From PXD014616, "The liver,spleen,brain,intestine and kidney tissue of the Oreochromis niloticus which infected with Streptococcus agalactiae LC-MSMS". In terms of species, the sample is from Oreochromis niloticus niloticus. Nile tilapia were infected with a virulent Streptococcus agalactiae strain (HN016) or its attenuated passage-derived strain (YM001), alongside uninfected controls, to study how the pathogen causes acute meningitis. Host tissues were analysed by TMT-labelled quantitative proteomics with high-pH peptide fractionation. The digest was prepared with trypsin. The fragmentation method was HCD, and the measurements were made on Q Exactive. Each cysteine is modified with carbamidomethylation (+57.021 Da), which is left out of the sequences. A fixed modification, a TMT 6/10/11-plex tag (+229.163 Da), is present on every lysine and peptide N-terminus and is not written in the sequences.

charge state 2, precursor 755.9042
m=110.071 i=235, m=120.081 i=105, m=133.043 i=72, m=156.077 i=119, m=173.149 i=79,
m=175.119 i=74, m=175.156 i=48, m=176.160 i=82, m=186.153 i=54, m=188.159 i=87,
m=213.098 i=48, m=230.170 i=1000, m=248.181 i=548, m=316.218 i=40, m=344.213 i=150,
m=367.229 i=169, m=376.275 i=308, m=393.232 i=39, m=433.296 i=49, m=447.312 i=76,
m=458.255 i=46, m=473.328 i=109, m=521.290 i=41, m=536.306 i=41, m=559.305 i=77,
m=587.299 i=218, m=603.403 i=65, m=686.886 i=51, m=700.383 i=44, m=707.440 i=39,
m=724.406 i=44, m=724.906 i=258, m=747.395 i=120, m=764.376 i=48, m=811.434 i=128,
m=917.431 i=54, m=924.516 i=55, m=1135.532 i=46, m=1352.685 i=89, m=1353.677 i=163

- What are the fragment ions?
  m/z 376.275: y1 +K
m/z 447.312: y2 +A
m/z 811.434: y5 +GCF
m/z 924.516: y6 +I
m/z 344.213: b1 +N
m/z 458.255: b2 +N
m/z 587.299: b3 +E
m/z 700.383: b4 +I
m/z 917.431: b6 +GC
m/z 1135.532: b8 +FA
m/z 316.218: a1
m/z 559.305: a3
m/z 747.395: parent-NH3^2
m/z 120.081: imm. F
m/z 133.043: imm. C(cam)
m/z 230.170: tag ion

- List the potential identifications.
  NNEIGCFAK, almost certain, 99%

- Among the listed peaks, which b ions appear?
  b1, b2, b3, b4, b6 and b8.

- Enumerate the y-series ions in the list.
  y1, y2, y5 and y6.

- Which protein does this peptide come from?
  Eukaryotic translation initiation factor 6 (EIF6, I3KQH6), residues 10 to 18.